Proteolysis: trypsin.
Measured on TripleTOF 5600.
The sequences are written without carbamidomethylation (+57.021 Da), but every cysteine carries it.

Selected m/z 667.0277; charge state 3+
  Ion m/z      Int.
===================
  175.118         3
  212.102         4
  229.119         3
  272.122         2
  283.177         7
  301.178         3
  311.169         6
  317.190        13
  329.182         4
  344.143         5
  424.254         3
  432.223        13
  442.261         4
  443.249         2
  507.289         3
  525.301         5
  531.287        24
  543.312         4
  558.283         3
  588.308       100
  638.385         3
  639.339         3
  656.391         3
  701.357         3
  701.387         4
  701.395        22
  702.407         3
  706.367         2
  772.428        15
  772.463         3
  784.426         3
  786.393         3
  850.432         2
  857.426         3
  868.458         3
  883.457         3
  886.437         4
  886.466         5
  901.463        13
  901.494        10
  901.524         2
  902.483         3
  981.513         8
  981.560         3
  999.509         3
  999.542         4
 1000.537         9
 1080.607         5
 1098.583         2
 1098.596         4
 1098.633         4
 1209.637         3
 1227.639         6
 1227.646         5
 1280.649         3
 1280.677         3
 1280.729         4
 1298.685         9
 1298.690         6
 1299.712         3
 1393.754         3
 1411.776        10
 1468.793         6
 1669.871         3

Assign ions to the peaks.
y1 175.118
b3-H2O 212.102
internal LD 229.119
internal GVD 272.122
b4-H2O 311.169
y3 317.190
b4 329.182
internal LDD 344.143
b5-H2O 424.254
y4 432.223
b5 442.261
internal LTLD 443.249
b6-H2O 525.301
y5 531.287
b6 543.312
y6 588.308
b7-H2O 638.385
b7 656.391
y7 701.395
y7+i 702.407
y8 772.428
b9-H2O 868.458
y9-H2O 883.457
b9 886.466
y9 901.463
b10-H2O 981.513
b10 999.542
y10 1000.537
b11-H2O 1080.607
b11 1098.596
b12-H2O 1209.637
b12 1227.646
b13-H2O 1280.677
b13 1298.685
b14-H2O 1393.754
b14 1411.776
b15 1468.793

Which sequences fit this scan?
AGTVLTLDDLVEAIGVDAAR
Conf.: 0.99

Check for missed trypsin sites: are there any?
No missed cleavages.

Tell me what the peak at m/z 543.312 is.
Peak m/z 543.312 -> b6: the first 6 residues (AGTVLT), charge 1+.